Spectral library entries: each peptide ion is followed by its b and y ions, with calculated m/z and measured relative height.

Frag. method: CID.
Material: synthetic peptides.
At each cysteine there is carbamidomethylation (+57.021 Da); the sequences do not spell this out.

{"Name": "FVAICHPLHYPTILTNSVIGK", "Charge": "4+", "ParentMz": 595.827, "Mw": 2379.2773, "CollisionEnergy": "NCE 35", "mass": [204.1343, 247.1441, 252.1630, 309.1845, 317.2183, 318.1812, 359.7083, 364.6811, 413.2074, 413.5428, 416.2504, 416.2867, 431.2653, 472.7924, 479.5763, 503.3188, 517.2710, 519.2996, 523.3162, 551.6505, 571.8426, 588.6483, 617.3617, 619.8106, 626.6625, 653.3743, 668.3370, 688.6960, 718.4094, 718.8608, 721.9037, 728.3549, 745.3979, 778.4457, 826.9722, 831.4935, 831.9449, 882.4687, 938.4917, 939.4902, 944.5775, 975.5169, 1032.0590, 1045.6252, 1075.5505, 1089.0824, 1142.6780, 1238.6139, 1305.7413], "height": [111, 472, 4, 29, 176, 96, 154, 7, 13, 13, 354, 354, 26, 43, 130, 227, 22, 6, 11, 30, 256, 69, 519, 380, 29, 52, 19, 272, 1000, 1000, 15, 32, 202, 14, 51, 693, 693, 93, 5, 44, 48, 45, 37, 16, 9, 6, 17, 8, 2], "ann": ["y2", "b2", "y5(2+)", "y6(2+)", "y3", "b3", "y7(2+)", "b6(2+)", "b7(2+)", "b10(3+)", "y8(2+)", "y4", "b4", "y9(2+)", "b12(3+)", "y5", "b13(3+)", "y14(3+)", "y10(2+)", "y15(3+)", "y11(2+)", "b15(3+)", "y6", "b10(2+)", "b16(3+)", "y12(2+)", "b11(2+)", "b18(3+)", "y7", "b12(2+)", "y13(2+)", "b6", "b20(3+)", "y14(2+)", "y15(2+)", "y8", "b14(2+)", "b15(2+)", "b8", "b16(2+)", "y9", "y17(2+)", "y18(2+)", "y10", "b9", "b19(2+)", "y11", "b10", "y12"]}

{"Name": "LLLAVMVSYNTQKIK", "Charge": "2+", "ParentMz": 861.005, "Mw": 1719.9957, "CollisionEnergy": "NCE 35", "mass": [260.1969, 340.2595, 388.2918, 411.2966, 447.7558, 491.2718, 510.3650, 516.3504, 606.3263, 617.3981, 641.4055, 655.8605, 691.3790, 731.4103, 731.4410, 740.4739, 747.9211, 787.9524, 804.4631, 827.5059, 894.5043, 981.5364, 990.5693, 1080.6047, 1104.6122, 1205.6599, 1211.6453, 1310.7137, 1333.7184, 1381.7509, 1461.8134, 1494.8348, 1574.8975, 1607.9189], "height": [22, 78, 29, 103, 9, 23, 130, 71, 76, 165, 251, 138, 252, 245, 245, 204, 361, 84, 318, 313, 312, 1000, 44, 615, 54, 41, 853, 332, 55, 113, 72, 39, 118, 3], "ann": ["y2", "b3", "y3", "b4", "y7(2+)", "y8(2+)", "b5", "y4", "y10(2+)", "y5", "b6", "y11(2+)", "y12(2+)", "b13(2+)", "y6", "b7", "y13(2+)", "b14(2+)", "y14(2+)", "b8", "y7", "y8", "b9", "y9", "b10", "b11", "y10", "y11", "b12", "y12", "b13", "y13", "b14", "y14"]}

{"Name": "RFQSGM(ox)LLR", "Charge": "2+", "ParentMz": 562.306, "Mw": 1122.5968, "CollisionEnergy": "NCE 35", "mass": [175.1190, 260.1373, 288.2030, 288.6481, 303.1756, 304.1768, 362.1658, 401.2871, 410.7209, 418.7078, 432.2354, 475.2498, 484.2551, 519.2674, 548.3225, 576.2889, 605.3439, 692.3760, 723.3243, 820.4346, 836.4083, 949.4924, 967.5030], "height": [698, 35, 140, 4, 45, 71, 108, 175, 6, 124, 135, 56, 51, 154, 65, 137, 59, 112, 280, 127, 501, 1000, 431], "ann": ["y1", "b4(2+)", "y2", "b5(2+)", "y5(2+)", "b2", "b6(2+)", "y3", "y7(2+)", "b7(2+)", "b3", "b8(2+)", "y8(2+)", "b4", "y4", "b5", "y5", "y6", "b6", "y7", "b7", "b8", "y8"]}

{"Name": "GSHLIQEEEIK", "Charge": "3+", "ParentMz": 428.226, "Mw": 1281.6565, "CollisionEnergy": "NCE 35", "mass": [145.0608, 147.1128, 195.1234, 198.1055, 254.6475, 259.6447, 260.1969, 282.1197, 318.6768, 324.1660, 383.1981, 388.1953, 389.2395, 395.2037, 444.7373, 447.7194, 501.2793, 508.2878, 512.2407, 518.2820, 568.7828, 569.8088, 613.3248, 636.3464, 647.3246, 765.3890, 775.3832, 894.4316, 1023.4742], "height": [2, 65, 3, 5, 162, 29, 288, 17, 327, 45, 216, 335, 155, 149, 37, 92, 23, 344, 268, 388, 59, 20, 9, 132, 1000, 34, 111, 15, 32], "ann": ["b2", "y1", "y3(2+)", "b4(2+)", "b5(2+)", "y4(2+)", "y2", "b3", "b6(2+)", "y5(2+)", "b7(2+)", "y6(2+)", "y3", "b4", "y7(2+)", "b8(2+)", "y8(2+)", "b5", "b9(2+)", "y4", "b10(2+)", "y9(2+)", "y10(2+)", "b6", "y5", "b7", "y6", "b8", "b9"]}

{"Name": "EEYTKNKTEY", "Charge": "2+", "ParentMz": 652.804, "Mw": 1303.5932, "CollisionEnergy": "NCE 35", "mass": [259.0925, 326.1529, 412.1714, 422.1558, 442.2296, 523.2035, 523.7613, 540.2664, 562.2669, 588.2826, 782.4043, 883.4520, 893.4363, 994.4840, 1046.5153], "height": [228, 110, 141, 68, 74, 579, 1000, 632, 582, 382, 366, 107, 47, 226, 277], "ann": ["b2", "b5(2+)", "y3", "b3", "y7(2+)", "b4", "y8(2+)", "y4", "b9(2+)", "y9(2+)", "y6", "y7", "b7", "b8", "y8"]}

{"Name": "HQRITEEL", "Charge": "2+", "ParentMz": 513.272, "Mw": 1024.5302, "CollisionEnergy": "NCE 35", "mass": [261.1445, 266.1248, 268.1586, 318.6824, 383.2037, 390.1871, 422.2259, 444.7429, 447.7250, 491.2348, 535.3099, 604.3188, 636.3576, 760.4199, 765.4002, 888.4785, 894.4428], "height": [15, 46, 7, 34, 230, 10, 57, 3, 1000, 37, 55, 11, 48, 168, 102, 250, 59], "ann": ["y2", "b2", "b4(2+)", "b5(2+)", "b6(2+)", "y3", "b3", "y7(2+)", "b7(2+)", "y4", "b4", "y5", "b5", "y6", "b6", "y7", "b7"]}

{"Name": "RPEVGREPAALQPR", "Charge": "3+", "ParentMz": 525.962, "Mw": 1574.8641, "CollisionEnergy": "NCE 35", "mass": [175.1190, 192.1055, 241.6397, 254.1611, 257.1608, 270.1505, 272.1717, 292.6794, 328.1979, 348.2010, 376.7243, 383.2037, 400.2303, 412.7223, 441.2456, 461.2487, 482.2722, 496.7672, 513.3143, 519.2961, 532.2858, 539.2936, 547.8069, 584.3515, 588.8278, 597.3411, 652.8571, 655.3886, 661.8624, 695.3947, 701.3835, 710.3888, 752.4413, 824.4373, 881.4839, 921.4901, 992.5272, 1037.5851, 1063.5643, 1094.6066, 1176.6484, 1304.7069, 1401.7598, 1419.7703], "height": [32, 4, 6, 103, 5, 8, 63, 5, 18, 286, 109, 125, 59, 388, 109, 32, 83, 39, 172, 44, 70, 63, 25, 185, 95, 542, 293, 114, 169, 28, 104, 1000, 574, 12, 86, 5, 3, 1, 1, 1, 2, 1, 1, 1], "ann": ["y1", "b3(2+)", "b4(2+)", "b2", "y4(2+)", "b5(2+)", "y2", "y5(2+)", "y6(2+)", "b6(2+)", "y7(2+)", "b3", "y3", "b7(2+)", "y8(2+)", "b8(2+)", "b4", "b9(2+)", "y4", "y9(2+)", "b10(2+)", "b5", "y10(2+)", "y5", "b11(2+)", "y11(2+)", "b12(2+)", "y6", "y12(2+)", "b6", "b13(2+)", "y13(2+)", "y7", "b7", "y8", "b8", "b9", "y9", "b10", "y10", "b11", "b12", "b13", "y13"]}

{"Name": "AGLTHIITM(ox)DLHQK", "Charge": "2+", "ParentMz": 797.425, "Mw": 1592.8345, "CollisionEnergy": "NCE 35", "mass": [242.1499, 275.1714, 343.1976, 404.2398, 412.2303, 477.7575, 480.2565, 501.2579, 525.3143, 535.2710, 593.3406, 626.3293, 640.3413, 660.3425, 706.4246, 724.3718, 733.3952, 761.9059, 807.4723, 888.4244, 954.5077, 1001.5084, 1069.5347, 1114.5925, 1182.6188, 1251.6514, 1319.6776, 1352.6991, 1447.7362, 1465.7832], "height": [52, 243, 67, 50, 242, 63, 444, 149, 592, 219, 869, 490, 290, 548, 670, 650, 689, 780, 59, 729, 144, 1000, 464, 514, 333, 204, 273, 62, 181, 17], "ann": ["b3", "y2", "b4", "b8(2+)", "y3", "b9(2+)", "b5", "y8(2+)", "y4", "b10(2+)", "b6", "y10(2+)", "y5", "b12(2+)", "b7", "b13(2+)", "y12(2+)", "y13(2+)", "b8", "y7", "b9", "y8", "b10", "y9", "b11", "y10", "b12", "y11", "b13", "y12"]}

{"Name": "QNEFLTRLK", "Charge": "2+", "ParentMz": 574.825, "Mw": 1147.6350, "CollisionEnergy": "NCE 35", "mass": [243.1088, 259.1765, 260.1969, 372.1514, 389.2527, 416.2980, 445.2299, 501.7720, 517.3456, 519.2198, 630.4297, 632.3038, 733.3515, 777.4981, 889.4526, 906.5407, 1002.5367, 1020.5837], "height": [219, 92, 102, 287, 375, 503, 213, 1000, 912, 125, 540, 86, 90, 911, 170, 403, 484, 115], "ann": ["b2", "y4(2+)", "y2", "b3", "y6(2+)", "y3", "b7(2+)", "b8(2+)", "y4", "b4", "y5", "b5", "b6", "y6", "b7", "y7", "b8", "y8"]}

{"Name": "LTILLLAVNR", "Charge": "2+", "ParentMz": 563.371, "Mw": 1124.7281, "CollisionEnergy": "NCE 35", "mass": [175.1190, 215.1390, 289.1619, 328.2231, 343.2214, 388.2303, 441.3072, 456.3055, 459.2674, 506.8293, 554.3912, 572.3515, 667.4753, 685.4355, 738.5124, 798.5196, 837.5808, 911.6036, 951.6237, 1012.6514], "height": [87, 86, 196, 71, 8, 538, 241, 167, 683, 56, 1000, 583, 379, 392, 303, 229, 178, 166, 71, 19], "ann": ["y1", "b2", "y2", "b3", "y6(2+)", "y3", "b4", "y8(2+)", "y4", "y9(2+)", "b5", "y5", "b6", "y6", "b7", "y7", "b8", "y8", "b9", "y9"]}